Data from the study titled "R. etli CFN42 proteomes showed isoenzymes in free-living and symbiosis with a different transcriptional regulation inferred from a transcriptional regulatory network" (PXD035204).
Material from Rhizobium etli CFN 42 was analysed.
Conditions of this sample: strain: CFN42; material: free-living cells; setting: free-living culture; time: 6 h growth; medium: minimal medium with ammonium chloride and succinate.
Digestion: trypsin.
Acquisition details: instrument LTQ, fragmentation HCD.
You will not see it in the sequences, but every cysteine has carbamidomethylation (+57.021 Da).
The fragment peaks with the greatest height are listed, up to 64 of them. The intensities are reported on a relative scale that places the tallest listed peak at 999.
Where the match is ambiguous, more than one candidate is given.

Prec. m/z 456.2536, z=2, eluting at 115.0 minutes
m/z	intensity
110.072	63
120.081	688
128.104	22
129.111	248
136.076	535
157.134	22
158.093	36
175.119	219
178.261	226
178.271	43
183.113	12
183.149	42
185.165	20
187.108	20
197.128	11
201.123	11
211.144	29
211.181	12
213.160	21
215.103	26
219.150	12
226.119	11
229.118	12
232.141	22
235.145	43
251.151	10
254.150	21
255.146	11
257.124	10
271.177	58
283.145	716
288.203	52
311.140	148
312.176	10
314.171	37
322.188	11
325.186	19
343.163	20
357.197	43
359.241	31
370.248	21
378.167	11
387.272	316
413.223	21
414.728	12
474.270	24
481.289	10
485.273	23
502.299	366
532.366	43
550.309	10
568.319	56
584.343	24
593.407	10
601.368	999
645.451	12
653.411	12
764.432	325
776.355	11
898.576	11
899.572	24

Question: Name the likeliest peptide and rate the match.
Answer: FYVDVLR (confident)

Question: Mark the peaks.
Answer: imm. F = 120.081, imm. Y = 136.076, y1-NH3+ = 158.093, y1+ = 175.119, VL-CO internal = 185.165, VD-CO internal = 187.108, VL internal = 213.160, VD internal = 215.103, y2-NH3+ = 271.177, a2+ = 283.145, y2+ = 288.203, b2+ = 311.140, VDV internal = 314.171, y3-NH3+ = 370.248, YVD internal = 378.167, y3+ = 387.272, y4-NH3+ = 485.273, y4+ = 502.299, y5-NH3+ = 584.343, y5+ = 601.368, y6+ = 764.432

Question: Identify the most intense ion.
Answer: Ion y5+ is the peak at m/z 601.368: the last 5 residues (VDVLR), charge 1+.

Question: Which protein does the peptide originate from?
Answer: Probable transcriptional regulator protein, GntR family (RHE_CH02059, Q2K8J3), residues 162 to 168.

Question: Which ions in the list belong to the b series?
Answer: b2.

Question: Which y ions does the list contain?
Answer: y1, y2, y3, y4, y5 and y6.